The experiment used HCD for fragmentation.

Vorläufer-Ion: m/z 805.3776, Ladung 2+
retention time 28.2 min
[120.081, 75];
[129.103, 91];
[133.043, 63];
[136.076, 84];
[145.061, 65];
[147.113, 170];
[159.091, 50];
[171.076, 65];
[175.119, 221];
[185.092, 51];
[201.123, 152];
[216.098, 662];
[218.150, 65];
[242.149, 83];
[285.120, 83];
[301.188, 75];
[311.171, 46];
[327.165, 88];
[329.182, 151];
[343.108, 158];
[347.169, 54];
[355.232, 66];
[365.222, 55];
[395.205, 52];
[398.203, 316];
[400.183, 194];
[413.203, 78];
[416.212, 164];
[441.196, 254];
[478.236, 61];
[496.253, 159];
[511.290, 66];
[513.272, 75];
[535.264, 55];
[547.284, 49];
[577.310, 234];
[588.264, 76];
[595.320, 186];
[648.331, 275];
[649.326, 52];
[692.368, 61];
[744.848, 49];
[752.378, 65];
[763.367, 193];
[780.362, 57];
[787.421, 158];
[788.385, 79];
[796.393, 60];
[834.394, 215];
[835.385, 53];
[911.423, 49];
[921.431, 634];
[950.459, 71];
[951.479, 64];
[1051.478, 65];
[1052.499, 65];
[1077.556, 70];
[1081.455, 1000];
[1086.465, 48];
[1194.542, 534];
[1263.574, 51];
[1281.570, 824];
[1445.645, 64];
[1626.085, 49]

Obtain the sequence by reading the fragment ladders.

The precursor at m/z 805.3776, charge 2+, has a neutral mass of 1608.741 Da.

y ladder, starting at 19.018 for water plus a proton, read from the C-terminus:
y1 175.119: +156.101 = R
y3 347.169: +172.050 = a gap, perhaps D + G
y5 547.284: +200.115 = a gap, perhaps L/I + S, or T + V
y6 648.331: +101.047 = T
y7 763.367: +115.036 = D
y8 834.394: +71.027 = A
y9 921.431: +87.037 = S
y10 1081.455: +160.024 = C(+57.02)
y11 1194.542: +113.087 = L/I
y12 1281.570: +87.028 = S
From the last y ion to the whole peptide (MH+): 328.18 = residues not identified by this step

Start at 1.007 (a proton) and follow the b series from the N-terminus:
b2 145.061: +144.054 = a gap, perhaps G + S
b3 216.098: +71.037 = A
b4 329.182: +113.084 = L/I
b5 416.212: +87.030 = S

That gives (144.054 Da)ALSLC(cam)SADT(200.115 Da)(172.050 Da)R; these steps do not settle the rest. Any L could be I.

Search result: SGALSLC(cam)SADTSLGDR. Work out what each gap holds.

The gap of 144.054 is SG, calculated 144.053.
The gap of 200.115 is SL, calculated 200.116.
The gap of 172.050 is GD, calculated 172.048.
The whole peptide comes to 1608.741 Da, against 1608.741 measured.

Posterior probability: 99%
Explained peaks:
y10	1081.455
y12	1281.570
b3	216.098
y9	921.431
y11	1194.542
b5-H2O	398.203
y6	648.331
y1	175.119
y8	834.394
y7	763.367
b5	416.212
int LS	201.123
b4	329.182
int GAL	242.149
a4	301.188
b6-H2O	511.290
b2	145.061
imm. C(cam)	133.043
y3	347.169
y5	547.284
b4-H2O	311.171